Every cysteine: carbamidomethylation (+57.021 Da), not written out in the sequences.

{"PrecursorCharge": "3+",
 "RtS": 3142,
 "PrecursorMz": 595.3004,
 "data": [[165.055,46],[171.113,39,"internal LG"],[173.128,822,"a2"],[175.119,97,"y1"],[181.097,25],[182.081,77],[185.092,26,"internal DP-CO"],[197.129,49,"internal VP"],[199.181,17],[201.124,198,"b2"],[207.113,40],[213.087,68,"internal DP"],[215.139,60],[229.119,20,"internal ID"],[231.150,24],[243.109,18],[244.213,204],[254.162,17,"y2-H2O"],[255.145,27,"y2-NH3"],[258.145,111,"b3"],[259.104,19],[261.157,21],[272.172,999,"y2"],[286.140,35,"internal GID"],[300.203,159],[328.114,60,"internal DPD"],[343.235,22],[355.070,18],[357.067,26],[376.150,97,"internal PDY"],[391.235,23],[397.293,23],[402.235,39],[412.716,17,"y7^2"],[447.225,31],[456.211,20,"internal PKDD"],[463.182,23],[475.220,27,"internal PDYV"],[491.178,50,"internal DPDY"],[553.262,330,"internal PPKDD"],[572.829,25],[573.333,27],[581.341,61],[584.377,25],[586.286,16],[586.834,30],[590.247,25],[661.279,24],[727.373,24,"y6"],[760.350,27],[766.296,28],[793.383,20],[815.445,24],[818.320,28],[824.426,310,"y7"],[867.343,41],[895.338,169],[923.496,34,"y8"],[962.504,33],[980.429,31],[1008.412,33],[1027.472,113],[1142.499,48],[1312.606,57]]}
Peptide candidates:
1) SLGIDPDYVPPKDDPR - 90%
Cleavages seen: 7 of 15
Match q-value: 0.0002
Protein's organism: Entamoeba histolytica
Observed mass: 1782.879 Da
Order taken from the database: S1-L2, I4-Y8, P11-D14

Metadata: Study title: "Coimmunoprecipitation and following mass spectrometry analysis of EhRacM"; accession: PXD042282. The sample is from Entamoeba histolytica HM-1:IMSS. Experimental condition: strain: HM-1:IMSS; material: trophozoites; genotype: empty vector (pEhEx-HA mock); treatment: DSP crosslinking; medium: BIS medium; extract: anti-HA co-immunoprecipitation eluate. Proteolysis: trypsin. These spectra were measured on Orbitrap Fusion Lumos.